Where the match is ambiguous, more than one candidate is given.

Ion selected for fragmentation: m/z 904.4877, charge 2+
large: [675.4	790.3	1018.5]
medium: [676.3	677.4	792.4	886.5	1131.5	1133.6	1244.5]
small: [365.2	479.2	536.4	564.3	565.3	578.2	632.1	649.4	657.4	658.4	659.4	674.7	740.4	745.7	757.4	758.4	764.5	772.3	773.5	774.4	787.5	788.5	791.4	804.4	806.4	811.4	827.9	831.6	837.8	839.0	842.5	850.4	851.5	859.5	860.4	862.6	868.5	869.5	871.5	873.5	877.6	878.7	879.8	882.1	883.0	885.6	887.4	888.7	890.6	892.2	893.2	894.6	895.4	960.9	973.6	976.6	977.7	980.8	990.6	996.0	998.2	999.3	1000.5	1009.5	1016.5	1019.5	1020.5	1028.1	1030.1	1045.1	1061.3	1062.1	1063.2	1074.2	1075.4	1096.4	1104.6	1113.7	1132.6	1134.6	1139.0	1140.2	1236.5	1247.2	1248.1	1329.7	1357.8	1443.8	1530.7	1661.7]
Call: GFVFILDILDPVNSMK - 99%
Molecular formula: C85H134N18O23S
Calculated monoisotopic mass: 1806.9590 Da
Precursor error: +1.0 ppm
Share of listed intensity explained: 70%
Cleavages seen: 11 of 15
Observed mass: 1806.961 Da
Order taken from the database: G1-F4
Peaks accounted for:
- 365.2: y3
- 479.2: y4
- 536.4: a5
- 564.3: b5
- 565.3: b5 iso1
- 578.2: y5
- 649.4: a6
- 657.4: y6-H2O
- 675.4: y6
- 676.3: y6 iso1
- 677.4: b6
- 772.3: y7-H2O
- 774.4: b7-H2O
- 790.3: y7
- 791.4: y7 iso1
- 792.4: b7
- 886.5: y8-NH3
- 887.4: y8-NH3 iso1
- 990.6: a9
- 1000.5: b9-H2O
- 1016.5: y9
- 1018.5: b9
- 1019.5: b9 iso1
- 1131.5: y10
- 1132.6: y10 iso1
- 1133.6: b10
- 1134.6: b10 iso1
- 1244.5: y11
- 1329.7: b12
- 1357.8: y12
- 1443.8: b13
- 1530.7: b14
- 1661.7: b15

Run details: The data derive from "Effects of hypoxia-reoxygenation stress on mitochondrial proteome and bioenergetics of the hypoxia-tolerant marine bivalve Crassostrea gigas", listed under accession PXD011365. Organism: Magallana gigas. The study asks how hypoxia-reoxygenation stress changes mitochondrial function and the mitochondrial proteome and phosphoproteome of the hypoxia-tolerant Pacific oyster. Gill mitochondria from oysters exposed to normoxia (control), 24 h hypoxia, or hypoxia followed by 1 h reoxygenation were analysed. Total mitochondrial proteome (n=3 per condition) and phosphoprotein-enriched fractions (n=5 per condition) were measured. Experimental condition: material: gill mitochondria; extract: phosphoprotein-enriched mitochondrial proteins. The proteins had been digested by trypsin. Low-resolution MS/MS; allow 0.5 m/z on fragment masses.